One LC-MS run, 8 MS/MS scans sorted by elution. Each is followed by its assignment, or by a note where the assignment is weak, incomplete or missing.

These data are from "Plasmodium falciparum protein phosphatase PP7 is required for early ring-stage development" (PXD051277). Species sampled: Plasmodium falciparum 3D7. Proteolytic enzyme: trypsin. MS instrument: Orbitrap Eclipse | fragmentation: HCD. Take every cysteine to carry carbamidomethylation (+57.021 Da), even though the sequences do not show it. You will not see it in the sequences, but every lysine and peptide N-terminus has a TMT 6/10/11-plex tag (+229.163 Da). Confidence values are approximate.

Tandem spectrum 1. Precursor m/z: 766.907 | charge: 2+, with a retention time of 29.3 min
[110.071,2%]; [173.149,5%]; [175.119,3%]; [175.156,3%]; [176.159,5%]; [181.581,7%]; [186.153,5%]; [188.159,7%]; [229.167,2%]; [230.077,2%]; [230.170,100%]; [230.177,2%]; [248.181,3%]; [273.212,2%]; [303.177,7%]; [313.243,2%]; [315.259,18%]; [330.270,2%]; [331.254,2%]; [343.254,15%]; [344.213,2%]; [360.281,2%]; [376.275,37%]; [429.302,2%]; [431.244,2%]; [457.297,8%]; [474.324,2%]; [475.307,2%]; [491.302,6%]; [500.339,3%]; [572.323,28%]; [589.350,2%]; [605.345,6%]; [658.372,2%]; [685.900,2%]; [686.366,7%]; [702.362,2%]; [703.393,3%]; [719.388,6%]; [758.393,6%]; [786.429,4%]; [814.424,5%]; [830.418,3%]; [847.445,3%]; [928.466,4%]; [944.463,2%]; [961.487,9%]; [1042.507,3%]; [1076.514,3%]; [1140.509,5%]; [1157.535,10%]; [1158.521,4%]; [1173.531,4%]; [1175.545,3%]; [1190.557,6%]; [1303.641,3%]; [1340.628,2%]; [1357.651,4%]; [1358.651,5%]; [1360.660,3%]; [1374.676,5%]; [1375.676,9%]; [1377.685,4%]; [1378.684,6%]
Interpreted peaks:
376.28: y(1)+
491.30: y(2)+
605.35: y(3)+
719.39: y(4)+
847.45: y(5)+
961.49: y(6)+
1076.51: y(7)+
1190.56: y(8)+
343.25: b(1)+
457.30: b(2)+
572.32: b(3)+
686.37: b(4)+
814.42: b(5)+
928.47: b(6)+
1042.51: b(7)+
1157.54: b(8)+
702.36: y(4)-NH3+
830.42: y(5)-NH3+
944.46: y(6)-NH3+
1173.53: y(8)-NH3+
1140.51: b(8)-NH3+
315.26: a(1)+
429.30: a(2)+
658.37: a(4)+
786.43: a(5)+
758.39: prec-NH3++
230.08: internal ND
230.17: cleaved tag
Peptide: INDNQNNDK, near certain, 99%
Calculated mass: 1531.7996 Da
Cleavages seen: 8 of 8

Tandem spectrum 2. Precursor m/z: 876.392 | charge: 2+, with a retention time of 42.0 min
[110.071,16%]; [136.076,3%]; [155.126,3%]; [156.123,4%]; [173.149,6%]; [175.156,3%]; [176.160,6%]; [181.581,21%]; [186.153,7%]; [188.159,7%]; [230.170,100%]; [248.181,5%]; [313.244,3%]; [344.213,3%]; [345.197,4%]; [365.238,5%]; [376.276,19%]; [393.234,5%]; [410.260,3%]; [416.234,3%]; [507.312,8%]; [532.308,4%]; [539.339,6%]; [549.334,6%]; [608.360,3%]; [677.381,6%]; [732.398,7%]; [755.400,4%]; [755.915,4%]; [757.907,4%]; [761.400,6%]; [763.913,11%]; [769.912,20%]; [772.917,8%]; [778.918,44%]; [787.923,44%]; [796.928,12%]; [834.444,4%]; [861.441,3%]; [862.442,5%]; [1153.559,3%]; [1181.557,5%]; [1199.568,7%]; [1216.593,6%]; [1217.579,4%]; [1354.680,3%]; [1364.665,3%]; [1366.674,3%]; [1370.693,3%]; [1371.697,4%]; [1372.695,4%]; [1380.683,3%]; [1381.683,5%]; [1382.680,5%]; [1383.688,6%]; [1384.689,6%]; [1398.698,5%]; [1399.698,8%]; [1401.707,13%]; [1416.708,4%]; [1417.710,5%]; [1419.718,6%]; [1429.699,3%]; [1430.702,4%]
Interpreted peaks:
376.28: y(1)+
539.34: y(2)+
393.23: b(1)+
549.33: b(2)+
608.36: y(3)-H3PO4+
532.31: b(2)-NH3+
732.40: b(4)-H3PO4+
861.44: b(5)-H3PO4+
365.24: a(1)+
136.08: immonium Y
230.17: cleaved tag
Peptide: YRNS(ph)ESS(ph)YK, toss-up, 50%; or YRNS(ph)ES(ph)SYK, long shot, 20%; or YRNSES(ph)S(ph)YK, long shot, 15%

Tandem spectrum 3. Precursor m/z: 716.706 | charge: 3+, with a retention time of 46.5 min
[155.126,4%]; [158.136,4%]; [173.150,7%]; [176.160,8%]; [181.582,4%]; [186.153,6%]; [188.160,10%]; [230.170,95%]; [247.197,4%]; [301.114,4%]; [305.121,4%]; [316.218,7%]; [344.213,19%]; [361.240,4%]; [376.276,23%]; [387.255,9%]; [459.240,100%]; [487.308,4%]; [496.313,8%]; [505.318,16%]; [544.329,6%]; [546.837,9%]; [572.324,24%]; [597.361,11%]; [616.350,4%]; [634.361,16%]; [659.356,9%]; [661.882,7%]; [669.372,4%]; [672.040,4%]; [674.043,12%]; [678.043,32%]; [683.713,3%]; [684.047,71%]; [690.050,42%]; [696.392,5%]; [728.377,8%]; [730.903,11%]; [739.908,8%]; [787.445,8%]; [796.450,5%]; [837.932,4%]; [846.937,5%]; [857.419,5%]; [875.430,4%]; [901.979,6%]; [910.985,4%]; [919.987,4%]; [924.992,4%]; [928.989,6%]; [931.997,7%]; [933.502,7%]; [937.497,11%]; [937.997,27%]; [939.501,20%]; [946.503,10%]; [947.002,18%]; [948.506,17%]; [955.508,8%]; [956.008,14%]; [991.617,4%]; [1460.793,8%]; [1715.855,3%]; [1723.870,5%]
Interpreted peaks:
376.28: y(1)+
505.32: y(2)+
634.36: y(3)+
991.62: y(4)+
496.31: y(4)++
546.84: y(5)++
597.36: y(6)++
661.88: y(7)++
344.21: b(1)+
459.24: b(2)+
572.32: b(3)+
659.36: b(4)+
487.31: y(2)-H2O+
616.35: y(3)-H2O+
696.39: y(8)-H3PO4++
739.91: y(9)-H3PO4++
796.45: y(10)-H3PO4++
728.38: b(5)-H3PO4+
857.42: b(6)-H3PO4+
837.93: b(11)-H3PO4++
316.22: a(1)+
544.33: a(3)+
684.05: prec-H3PO4+++
230.17: cleaved tag
Peptide: NDISS(ph)ETTKEEK, very likely, 95%
Calculated mass: 2147.0967 Da
Cleavages seen: 11 of 11

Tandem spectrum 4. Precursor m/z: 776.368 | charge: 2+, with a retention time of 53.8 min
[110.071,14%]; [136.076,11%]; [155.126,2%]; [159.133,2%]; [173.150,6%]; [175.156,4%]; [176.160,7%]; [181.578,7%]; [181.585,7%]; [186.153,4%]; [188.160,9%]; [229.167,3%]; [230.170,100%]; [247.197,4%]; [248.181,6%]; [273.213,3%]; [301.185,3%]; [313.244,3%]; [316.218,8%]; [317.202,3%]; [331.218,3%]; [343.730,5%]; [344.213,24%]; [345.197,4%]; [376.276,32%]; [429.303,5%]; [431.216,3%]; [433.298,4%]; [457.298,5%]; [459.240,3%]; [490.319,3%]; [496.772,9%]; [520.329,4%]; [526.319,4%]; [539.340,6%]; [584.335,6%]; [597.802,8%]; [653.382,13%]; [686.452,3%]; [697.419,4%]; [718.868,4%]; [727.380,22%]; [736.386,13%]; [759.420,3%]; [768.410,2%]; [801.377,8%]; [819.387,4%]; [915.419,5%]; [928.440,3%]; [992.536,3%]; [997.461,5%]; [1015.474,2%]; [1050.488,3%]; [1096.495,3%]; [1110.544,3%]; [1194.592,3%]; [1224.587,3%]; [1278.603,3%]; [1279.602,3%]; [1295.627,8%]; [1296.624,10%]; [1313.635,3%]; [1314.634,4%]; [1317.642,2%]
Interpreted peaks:
376.28: y(1)+
539.34: y(2)+
653.38: y(3)+
768.41: y(4)+
928.44: y(5)+
344.21: b(1)+
457.30: b(2)+
997.46: y(6)-H3PO4+
1110.54: y(7)-H3PO4+
526.32: b(3)-H3PO4+
801.38: b(5)-H3PO4+
915.42: b(6)-H3PO4+
316.22: a(1)+
429.30: a(2)+
727.38: prec-H3PO4++
136.08: immonium Y
230.17: cleaved tag
Peptide: NIS(ph)CDNYK, near certain, 99%
Calculated mass: 1550.7206 Da
Cleavages seen: 7 of 7

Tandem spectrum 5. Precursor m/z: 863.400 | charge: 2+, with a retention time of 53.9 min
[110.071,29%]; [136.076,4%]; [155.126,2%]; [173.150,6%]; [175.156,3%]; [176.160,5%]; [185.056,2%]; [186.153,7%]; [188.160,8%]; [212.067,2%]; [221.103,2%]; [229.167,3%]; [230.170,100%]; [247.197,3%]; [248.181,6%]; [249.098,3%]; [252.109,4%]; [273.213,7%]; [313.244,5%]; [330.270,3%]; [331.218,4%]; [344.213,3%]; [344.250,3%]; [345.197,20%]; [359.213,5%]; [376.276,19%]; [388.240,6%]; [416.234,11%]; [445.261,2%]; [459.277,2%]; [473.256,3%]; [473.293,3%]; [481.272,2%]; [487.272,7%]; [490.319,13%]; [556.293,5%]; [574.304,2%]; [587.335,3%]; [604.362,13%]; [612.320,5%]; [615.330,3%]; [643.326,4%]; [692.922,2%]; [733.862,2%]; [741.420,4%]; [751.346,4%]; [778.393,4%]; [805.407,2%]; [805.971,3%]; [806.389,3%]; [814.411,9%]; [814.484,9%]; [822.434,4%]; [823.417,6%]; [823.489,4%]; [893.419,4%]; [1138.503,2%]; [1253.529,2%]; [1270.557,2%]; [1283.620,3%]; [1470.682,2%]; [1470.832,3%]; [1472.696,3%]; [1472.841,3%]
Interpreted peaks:
376.28: y(1)+
490.32: y(2)+
604.36: y(3)+
822.43: y(5)+
345.20: b(1)+
416.23: b(2)+
487.27: b(3)+
574.30: b(4)+
473.29: y(2)-NH3+
587.34: y(3)-NH3+
805.41: y(5)-NH3+
1283.62: y(10)-H3PO4+
556.29: b(4)-H2O+
643.33: b(5)-H3PO4+
806.39: b(6)-H3PO4+
893.42: b(7)-H3PO4+
1138.50: b(9)-H3PO4+
388.24: a(2)+
459.28: a(3)+
814.41: prec-H3PO4++
136.08: immonium Y
230.17: cleaved tag
Peptide: DAASS(ph)YSMNNK, very likely, 85%; or DAAS(ph)SYSMNNK, long shot, 10%
Calculated mass: 1724.7846 Da
Cleavages seen: 8 of 10

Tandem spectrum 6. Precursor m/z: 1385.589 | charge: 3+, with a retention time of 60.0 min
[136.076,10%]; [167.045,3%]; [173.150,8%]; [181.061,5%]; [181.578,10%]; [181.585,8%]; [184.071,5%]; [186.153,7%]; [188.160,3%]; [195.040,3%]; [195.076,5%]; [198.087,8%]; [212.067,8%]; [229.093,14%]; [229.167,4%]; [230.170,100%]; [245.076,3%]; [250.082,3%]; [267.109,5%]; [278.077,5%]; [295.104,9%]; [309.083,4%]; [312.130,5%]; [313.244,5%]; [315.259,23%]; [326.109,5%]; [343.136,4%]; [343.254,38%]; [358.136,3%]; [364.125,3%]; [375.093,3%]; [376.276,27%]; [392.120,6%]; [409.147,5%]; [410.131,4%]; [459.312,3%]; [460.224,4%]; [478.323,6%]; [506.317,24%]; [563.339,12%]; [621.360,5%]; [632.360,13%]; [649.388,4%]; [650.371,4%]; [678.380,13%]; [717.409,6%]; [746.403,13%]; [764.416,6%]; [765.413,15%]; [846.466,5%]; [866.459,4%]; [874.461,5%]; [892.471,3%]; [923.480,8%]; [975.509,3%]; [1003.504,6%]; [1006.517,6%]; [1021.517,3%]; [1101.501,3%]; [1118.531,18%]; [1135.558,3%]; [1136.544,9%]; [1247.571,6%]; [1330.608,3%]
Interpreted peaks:
376.28: y(1)+
621.36: y(3)+
678.38: y(4)+
765.41: y(5)+
866.46: y(6)+
923.48: y(7)+
343.25: b(1)+
506.32: b(2)+
563.34: b(3)+
650.37: b(4)+
764.42: b(5)+
892.47: b(6)+
1021.52: b(7)+
1136.54: b(8)+
1006.52: y(8)-CH4SO+
1135.56: y(9)-CH4SO+
632.36: b(4)-H2O+
746.40: b(5)-H2O+
874.46: b(6)-H2O+
1003.50: b(7)-H2O+
1118.53: b(8)-H2O+
1247.57: b(9)-H2O+
315.26: a(1)+
478.32: a(2)+
229.09: internal NN
245.08: internal ED
343.14: internal NNN
358.14: internal NNE
136.08: immonium Y
230.17: cleaved tag
Peptide: LYGSNQEDETS(ph)TNNNM(ox)NNNYVNNEM(ox)GTSGNMK, long shot, 30%; or LYGSNQEDET(ph)STNNNM(ox)NNNYVNNEM(ox)GTSGNMK, long shot, 30%; or LYGSNQEDETST(ph)NNNM(ox)NNNYVNNEM(ox)GTSGNMK, long shot, 15%; or LYGSNQEDETSTNNNM(ox)NNNY(ph)VNNEM(ox)GTSGNMK, long shot, 10%

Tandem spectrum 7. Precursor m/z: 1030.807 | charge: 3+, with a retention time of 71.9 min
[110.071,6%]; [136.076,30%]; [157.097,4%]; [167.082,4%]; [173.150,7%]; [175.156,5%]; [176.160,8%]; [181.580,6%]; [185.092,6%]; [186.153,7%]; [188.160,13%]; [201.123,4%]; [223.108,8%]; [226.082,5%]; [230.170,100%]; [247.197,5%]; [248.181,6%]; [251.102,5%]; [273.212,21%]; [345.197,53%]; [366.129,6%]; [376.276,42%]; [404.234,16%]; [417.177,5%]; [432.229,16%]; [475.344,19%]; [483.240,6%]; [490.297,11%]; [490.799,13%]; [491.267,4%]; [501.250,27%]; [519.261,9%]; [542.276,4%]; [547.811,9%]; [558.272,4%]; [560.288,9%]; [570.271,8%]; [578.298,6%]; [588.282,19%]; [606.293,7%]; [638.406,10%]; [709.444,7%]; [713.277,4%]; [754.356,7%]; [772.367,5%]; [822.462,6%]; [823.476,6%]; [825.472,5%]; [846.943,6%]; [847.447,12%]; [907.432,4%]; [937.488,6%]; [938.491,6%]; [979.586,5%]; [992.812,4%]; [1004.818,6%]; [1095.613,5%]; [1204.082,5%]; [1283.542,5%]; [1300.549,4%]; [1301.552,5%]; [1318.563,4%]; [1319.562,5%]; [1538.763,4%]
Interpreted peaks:
376.28: y(1)+
475.34: y(2)+
638.41: y(3)+
709.44: y(4)+
979.59: y(6)+
490.30: y(6)++
547.81: y(7)++
846.94: y(12)++
345.20: b(1)+
432.23: b(2)+
519.26: b(3)+
606.29: b(4)+
501.25: b(3)-H2O+
588.28: b(4)-H2O+
772.37: b(6)-H3PO4+
1300.55: b(10)-H3PO4+
404.23: a(2)+
491.27: a(3)+
578.30: a(4)+
157.10: internal SP-CO
167.08: internal SP-H2O
185.09: internal SP
223.11: internal YS-CO
251.10: internal YS
366.13: internal SYD
136.08: immonium Y
230.17: cleaved tag
490.80: y(6)++ 13C
1301.55: b(10)-H3PO4+ 13C
Peptide: DSSSPS(ph)YSYDINQQDDRNAYVK, toss-up, 60%; or DSSSPSYS(ph)YDINQQDDRNAYVK, long shot, 25%; or DSSS(ph)PSYSYDINQQDDRNAYVK, long shot, 15%

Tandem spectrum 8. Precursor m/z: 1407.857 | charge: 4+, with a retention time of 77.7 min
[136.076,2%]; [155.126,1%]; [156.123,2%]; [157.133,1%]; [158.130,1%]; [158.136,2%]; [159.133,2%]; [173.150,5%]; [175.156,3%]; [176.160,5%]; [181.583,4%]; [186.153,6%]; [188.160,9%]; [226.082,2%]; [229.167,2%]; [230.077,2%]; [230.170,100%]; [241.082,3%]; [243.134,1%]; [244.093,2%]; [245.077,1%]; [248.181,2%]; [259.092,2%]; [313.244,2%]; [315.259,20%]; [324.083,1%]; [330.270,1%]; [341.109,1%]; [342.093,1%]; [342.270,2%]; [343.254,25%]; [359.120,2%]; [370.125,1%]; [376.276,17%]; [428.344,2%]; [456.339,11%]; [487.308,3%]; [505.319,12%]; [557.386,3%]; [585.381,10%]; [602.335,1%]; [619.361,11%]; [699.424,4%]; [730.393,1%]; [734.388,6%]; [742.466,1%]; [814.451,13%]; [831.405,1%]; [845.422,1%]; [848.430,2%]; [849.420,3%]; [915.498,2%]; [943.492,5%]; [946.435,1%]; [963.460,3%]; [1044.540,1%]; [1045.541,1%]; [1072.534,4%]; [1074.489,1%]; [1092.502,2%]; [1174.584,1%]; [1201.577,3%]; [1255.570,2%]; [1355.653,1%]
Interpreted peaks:
376.28: y(1)+
505.32: y(2)+
619.36: y(3)+
734.39: y(4)+
848.43: y(5)+
343.25: b(1)+
456.34: b(2)+
585.38: b(3)+
699.42: b(4)+
814.45: b(5)+
943.49: b(6)+
1072.53: b(7)+
1201.58: b(8)+
487.31: y(2)-H2O+
602.34: y(3)-NH3+
831.41: y(5)-NH3+
1074.49: y(7)-NH3+
1355.65: b(10)-H3PO4+
315.26: a(1)+
428.34: a(2)+
557.39: a(3)+
915.50: a(6)+
1044.54: a(7)+
226.08: internal EN-H2O
230.08: internal ND
241.08: internal EE-H2O
243.13: internal LE
244.09: internal EN
245.08: internal DE
259.09: internal EE
341.11: internal END-H2O
359.12: internal END
730.39: internal NEEK
136.08: immonium Y
230.17: cleaved tag
1045.54: a(7)+ 13C
Peptide: ILENDEEEAT(ph)DDNEEKNEEEKNDDNEEEEEYENNDNEK, likely, 80%; or ILENDEEEATDDNEEKNEEEKNDDNEEEEEY(ph)ENNDNEK, long shot, 10%